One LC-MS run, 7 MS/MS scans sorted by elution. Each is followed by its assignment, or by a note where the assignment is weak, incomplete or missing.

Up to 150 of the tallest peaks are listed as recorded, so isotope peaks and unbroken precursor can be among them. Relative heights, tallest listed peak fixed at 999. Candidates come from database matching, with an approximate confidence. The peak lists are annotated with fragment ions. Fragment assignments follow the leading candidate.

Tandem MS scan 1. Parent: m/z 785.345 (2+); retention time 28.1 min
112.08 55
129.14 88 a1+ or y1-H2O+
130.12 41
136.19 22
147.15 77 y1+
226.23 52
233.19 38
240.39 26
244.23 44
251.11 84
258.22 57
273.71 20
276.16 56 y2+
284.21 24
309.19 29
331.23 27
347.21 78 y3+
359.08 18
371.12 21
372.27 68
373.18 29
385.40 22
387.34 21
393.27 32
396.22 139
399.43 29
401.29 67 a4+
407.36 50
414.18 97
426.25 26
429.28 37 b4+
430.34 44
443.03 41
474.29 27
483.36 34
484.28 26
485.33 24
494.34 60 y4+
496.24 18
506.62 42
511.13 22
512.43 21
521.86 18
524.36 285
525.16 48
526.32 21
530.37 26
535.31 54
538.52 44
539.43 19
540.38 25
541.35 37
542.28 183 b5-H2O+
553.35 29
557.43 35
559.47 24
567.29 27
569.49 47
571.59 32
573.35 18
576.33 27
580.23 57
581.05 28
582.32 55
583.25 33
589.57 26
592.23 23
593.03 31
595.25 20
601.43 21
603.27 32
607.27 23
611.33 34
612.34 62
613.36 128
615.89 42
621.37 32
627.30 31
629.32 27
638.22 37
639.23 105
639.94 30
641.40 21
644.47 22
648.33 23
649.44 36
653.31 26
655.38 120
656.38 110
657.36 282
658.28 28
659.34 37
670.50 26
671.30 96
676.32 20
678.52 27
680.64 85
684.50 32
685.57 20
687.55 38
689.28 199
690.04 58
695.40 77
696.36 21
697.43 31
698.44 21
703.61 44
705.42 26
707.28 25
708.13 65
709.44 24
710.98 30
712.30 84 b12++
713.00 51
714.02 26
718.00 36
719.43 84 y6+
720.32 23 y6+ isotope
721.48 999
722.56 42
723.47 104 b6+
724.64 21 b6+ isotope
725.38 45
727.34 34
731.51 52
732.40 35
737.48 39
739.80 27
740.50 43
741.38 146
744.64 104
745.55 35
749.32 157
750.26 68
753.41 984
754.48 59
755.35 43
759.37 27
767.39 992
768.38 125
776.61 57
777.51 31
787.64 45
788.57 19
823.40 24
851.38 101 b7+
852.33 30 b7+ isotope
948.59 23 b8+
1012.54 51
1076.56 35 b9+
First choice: RTGNMM(diox)QPQM(ox)AEK
Estimated confidence: 0.30
Next best: RTGNM(diox)MQPQM(ox)AEK, probability 0.10; other, probability 0.60
Observed mass: 1568.675 Da

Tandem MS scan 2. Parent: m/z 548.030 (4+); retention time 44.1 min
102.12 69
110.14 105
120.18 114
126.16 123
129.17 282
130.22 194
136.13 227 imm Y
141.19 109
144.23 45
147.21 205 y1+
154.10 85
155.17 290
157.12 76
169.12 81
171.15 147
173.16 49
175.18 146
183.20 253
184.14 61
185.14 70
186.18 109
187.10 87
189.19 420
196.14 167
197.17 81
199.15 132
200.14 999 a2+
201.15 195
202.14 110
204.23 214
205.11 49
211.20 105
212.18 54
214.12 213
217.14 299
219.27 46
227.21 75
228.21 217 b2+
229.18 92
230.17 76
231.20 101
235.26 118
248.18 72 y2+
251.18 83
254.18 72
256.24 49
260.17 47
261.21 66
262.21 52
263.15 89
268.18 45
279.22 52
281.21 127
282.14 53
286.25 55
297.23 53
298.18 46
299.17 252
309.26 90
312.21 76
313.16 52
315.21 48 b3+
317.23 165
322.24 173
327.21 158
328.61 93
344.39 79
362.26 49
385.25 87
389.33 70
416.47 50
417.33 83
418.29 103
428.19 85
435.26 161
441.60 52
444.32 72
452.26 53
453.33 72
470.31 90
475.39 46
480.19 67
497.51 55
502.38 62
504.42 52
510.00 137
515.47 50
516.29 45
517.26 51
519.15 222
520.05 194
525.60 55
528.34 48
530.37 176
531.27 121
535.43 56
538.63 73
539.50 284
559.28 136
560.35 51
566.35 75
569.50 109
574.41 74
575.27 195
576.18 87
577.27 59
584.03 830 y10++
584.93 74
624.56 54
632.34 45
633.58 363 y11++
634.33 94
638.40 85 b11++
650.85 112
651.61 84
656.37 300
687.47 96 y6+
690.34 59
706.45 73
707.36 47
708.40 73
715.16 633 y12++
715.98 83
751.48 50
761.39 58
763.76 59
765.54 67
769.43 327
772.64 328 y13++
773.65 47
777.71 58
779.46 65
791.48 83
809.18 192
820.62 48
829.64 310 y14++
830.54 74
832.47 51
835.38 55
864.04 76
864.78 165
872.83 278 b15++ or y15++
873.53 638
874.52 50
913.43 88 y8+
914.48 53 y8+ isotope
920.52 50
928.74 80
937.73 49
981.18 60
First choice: NLSESNDYVPRPESRPVTK selected as M+1
Estimated confidence: 0.98
Next best: none
Share of listed intensity explained: 25% | Bonds covered: 11 of 18 | Observed mass: 2188.091 Da (M+1 peak) | Residues whose order the peaks leave open: N1-L2, E4-S5, P10-R11, P12-E13, S14-V17

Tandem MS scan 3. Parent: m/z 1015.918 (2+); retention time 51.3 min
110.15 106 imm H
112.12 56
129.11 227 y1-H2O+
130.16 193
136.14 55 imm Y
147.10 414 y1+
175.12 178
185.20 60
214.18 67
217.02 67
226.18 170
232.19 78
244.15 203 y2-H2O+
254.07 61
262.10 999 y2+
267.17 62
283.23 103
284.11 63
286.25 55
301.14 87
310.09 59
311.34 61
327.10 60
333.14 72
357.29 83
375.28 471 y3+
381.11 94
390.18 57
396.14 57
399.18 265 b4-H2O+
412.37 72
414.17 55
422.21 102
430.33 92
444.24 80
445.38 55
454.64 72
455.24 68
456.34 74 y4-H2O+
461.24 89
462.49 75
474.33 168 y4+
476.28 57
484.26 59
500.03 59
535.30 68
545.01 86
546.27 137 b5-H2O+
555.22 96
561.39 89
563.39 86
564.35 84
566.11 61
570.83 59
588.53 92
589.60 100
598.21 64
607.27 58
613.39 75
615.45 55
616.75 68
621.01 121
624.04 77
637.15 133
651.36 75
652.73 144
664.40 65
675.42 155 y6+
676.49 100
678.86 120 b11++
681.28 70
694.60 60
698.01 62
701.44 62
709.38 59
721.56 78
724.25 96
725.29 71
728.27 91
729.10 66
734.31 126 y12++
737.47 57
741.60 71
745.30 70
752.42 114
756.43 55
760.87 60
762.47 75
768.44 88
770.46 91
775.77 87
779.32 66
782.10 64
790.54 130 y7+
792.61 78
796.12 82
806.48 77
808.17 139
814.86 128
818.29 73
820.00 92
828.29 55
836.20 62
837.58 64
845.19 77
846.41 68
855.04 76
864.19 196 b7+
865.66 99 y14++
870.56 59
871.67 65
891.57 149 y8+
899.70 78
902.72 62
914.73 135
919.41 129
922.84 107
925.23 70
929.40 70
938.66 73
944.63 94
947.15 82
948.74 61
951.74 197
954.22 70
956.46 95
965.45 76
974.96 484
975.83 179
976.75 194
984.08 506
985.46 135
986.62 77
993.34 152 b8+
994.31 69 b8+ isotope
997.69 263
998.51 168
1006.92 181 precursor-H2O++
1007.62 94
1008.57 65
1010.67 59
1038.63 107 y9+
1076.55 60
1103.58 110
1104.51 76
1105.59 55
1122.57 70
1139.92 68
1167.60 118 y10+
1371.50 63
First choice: EGN(deam)DFYHEM(ox)TDSNVIDK
Estimated confidence: 0.60
Next best: other, probability 0.40
Observed mass: 2029.821 Da

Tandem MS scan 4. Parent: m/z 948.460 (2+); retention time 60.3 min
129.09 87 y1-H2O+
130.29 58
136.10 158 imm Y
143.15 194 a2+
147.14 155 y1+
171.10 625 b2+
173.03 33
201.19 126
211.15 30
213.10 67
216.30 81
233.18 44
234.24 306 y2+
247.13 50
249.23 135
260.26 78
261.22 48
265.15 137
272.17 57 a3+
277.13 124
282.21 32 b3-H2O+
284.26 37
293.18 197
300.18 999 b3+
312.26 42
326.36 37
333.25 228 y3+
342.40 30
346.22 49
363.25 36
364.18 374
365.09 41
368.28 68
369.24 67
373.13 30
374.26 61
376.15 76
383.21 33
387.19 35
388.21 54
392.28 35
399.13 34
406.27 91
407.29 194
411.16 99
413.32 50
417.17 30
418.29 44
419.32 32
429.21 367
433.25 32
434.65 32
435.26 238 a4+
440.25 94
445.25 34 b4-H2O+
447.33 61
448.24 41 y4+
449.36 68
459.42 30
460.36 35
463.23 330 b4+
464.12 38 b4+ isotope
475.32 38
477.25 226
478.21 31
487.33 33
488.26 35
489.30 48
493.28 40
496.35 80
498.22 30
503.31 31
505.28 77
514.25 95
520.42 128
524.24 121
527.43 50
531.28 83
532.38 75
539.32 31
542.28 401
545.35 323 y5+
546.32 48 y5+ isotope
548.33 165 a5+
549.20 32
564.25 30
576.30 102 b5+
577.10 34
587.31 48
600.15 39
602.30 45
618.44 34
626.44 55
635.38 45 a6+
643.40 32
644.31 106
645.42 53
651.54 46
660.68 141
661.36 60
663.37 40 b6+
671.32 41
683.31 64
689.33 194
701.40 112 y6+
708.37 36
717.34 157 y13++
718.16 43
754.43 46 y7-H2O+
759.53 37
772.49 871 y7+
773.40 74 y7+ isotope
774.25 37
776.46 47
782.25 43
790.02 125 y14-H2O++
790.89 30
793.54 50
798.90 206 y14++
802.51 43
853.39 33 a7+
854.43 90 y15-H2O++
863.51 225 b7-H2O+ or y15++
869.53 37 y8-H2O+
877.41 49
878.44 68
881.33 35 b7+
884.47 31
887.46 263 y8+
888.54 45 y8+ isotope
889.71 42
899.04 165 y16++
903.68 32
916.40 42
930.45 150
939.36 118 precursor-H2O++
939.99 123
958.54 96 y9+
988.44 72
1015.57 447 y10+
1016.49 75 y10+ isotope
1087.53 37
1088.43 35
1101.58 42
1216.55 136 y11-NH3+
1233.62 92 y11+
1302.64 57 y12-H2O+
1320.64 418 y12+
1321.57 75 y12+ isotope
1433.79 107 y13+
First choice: VAEYLSW(diox)GADARPDVSK
Estimated confidence: 0.90
Next best: none
Share of listed intensity explained: 53% | Bonds covered: 16 of 16 | Observed mass: 1894.905 Da | Residues whose order the peaks leave open: none

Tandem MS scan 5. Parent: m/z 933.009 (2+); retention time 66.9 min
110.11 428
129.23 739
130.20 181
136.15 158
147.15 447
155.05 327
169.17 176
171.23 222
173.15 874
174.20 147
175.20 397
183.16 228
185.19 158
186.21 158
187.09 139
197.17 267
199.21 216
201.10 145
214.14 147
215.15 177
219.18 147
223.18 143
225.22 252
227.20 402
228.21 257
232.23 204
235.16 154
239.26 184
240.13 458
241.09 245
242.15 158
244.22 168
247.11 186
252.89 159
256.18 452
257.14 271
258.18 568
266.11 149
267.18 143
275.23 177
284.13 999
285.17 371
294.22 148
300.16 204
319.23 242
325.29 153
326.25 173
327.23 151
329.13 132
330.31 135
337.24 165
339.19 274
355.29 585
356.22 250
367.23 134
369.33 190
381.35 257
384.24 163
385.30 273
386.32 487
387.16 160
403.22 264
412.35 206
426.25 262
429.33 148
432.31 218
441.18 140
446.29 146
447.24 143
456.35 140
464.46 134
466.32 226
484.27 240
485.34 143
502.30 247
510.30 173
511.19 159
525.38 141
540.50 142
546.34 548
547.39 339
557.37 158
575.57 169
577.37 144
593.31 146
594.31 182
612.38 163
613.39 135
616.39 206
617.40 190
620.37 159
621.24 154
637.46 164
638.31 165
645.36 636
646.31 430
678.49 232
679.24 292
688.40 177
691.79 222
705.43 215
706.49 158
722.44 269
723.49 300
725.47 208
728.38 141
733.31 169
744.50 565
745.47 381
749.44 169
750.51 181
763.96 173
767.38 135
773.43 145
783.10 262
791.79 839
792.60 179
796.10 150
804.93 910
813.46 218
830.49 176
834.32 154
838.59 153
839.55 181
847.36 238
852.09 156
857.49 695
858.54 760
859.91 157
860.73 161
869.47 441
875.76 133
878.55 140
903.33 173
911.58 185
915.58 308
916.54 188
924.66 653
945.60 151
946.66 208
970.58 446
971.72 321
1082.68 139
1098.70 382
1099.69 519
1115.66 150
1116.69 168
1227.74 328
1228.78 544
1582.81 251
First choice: unidentified
Observed mass: 1864.003 Da

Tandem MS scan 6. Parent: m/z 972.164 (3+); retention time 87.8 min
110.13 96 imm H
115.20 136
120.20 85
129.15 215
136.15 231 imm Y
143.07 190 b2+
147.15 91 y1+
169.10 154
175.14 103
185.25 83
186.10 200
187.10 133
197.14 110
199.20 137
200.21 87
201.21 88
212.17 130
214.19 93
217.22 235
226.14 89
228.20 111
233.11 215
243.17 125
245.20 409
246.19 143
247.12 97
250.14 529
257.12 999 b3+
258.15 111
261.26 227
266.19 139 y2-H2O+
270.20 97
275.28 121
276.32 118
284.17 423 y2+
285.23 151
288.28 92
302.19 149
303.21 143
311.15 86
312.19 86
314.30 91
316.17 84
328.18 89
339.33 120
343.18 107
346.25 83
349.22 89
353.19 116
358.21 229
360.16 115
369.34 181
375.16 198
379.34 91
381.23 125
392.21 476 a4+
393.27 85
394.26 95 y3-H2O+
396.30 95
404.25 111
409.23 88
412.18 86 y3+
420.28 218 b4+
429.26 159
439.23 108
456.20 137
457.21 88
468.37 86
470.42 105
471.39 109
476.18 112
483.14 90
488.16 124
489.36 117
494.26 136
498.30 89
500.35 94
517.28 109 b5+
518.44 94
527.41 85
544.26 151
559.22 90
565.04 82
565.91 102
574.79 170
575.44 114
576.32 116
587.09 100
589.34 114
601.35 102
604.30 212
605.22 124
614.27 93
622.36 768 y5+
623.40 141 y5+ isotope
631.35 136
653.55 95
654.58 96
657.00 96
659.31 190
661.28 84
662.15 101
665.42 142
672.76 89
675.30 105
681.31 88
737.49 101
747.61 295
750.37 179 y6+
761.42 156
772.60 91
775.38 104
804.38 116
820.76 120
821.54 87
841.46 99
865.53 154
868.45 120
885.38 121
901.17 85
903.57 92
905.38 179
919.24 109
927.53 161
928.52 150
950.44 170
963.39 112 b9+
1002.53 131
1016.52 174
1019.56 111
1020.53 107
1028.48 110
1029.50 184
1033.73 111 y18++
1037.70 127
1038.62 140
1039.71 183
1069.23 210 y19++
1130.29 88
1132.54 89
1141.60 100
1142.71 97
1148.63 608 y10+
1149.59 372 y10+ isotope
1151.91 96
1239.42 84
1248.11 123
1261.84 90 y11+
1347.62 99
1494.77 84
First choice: AANYPFIADDMDNLTLPTSLKPLQHK selected as M+1
Estimated confidence: 0.80
Next best: AANYPFIADDMDN(deam)LTLPTSLKPLQHK, probability 0.15
Observed mass: 2913.470 Da (M+1 peak)

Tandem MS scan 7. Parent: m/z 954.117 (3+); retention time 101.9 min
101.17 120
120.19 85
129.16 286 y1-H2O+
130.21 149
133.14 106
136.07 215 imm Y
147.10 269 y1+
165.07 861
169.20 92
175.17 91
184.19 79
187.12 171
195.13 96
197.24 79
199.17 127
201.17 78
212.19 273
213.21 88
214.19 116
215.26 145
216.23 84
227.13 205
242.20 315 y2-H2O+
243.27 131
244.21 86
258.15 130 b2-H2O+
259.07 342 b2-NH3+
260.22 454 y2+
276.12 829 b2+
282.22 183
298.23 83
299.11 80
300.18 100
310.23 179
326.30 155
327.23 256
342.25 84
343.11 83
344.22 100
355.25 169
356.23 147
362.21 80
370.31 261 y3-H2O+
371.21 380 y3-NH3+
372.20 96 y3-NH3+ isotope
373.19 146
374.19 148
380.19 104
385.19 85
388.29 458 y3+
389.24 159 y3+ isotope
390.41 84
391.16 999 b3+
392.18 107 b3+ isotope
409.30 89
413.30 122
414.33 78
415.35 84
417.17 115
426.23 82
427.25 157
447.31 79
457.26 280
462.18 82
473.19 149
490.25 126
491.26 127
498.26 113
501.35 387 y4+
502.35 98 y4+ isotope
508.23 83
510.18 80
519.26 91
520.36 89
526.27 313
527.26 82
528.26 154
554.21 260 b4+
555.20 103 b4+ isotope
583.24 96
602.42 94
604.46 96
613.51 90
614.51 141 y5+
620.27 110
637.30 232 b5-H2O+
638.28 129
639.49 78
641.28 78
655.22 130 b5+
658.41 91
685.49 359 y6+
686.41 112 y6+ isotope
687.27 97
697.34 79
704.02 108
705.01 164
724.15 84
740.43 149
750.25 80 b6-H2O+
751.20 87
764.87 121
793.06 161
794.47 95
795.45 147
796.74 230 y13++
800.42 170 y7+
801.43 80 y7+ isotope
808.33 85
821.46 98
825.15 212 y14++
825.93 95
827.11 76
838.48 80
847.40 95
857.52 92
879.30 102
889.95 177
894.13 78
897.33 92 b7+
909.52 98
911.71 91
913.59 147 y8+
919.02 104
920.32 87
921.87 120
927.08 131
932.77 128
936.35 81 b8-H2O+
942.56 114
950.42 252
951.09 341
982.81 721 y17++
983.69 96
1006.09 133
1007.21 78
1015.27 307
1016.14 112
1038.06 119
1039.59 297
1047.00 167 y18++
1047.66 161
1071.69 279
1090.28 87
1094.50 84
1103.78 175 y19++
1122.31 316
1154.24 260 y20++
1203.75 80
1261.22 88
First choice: M(ox)QDYTLEGEEGRDMM(diox)LLDALIQLK
Estimated confidence: 0.50
Next best: M(ox)QDYTLEGEEGRDM(diox)MLLDALIQLK, probability 0.40; other, probability 0.10
Observed mass: 2859.329 Da

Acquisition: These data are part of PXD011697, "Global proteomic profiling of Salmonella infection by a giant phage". The biological material was derived from Salmonella phage SPN3US. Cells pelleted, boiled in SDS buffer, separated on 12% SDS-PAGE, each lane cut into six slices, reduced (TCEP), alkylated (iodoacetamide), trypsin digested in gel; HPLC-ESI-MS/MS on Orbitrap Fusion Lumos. Sample conditions: material: cells; medium: M9CA medium with glucose. Digestion of the proteins employed trypsin. For these measurements the instrument was Orbitrap Fusion Lumos. Expect fragment mass errors of up to 0.5 m/z.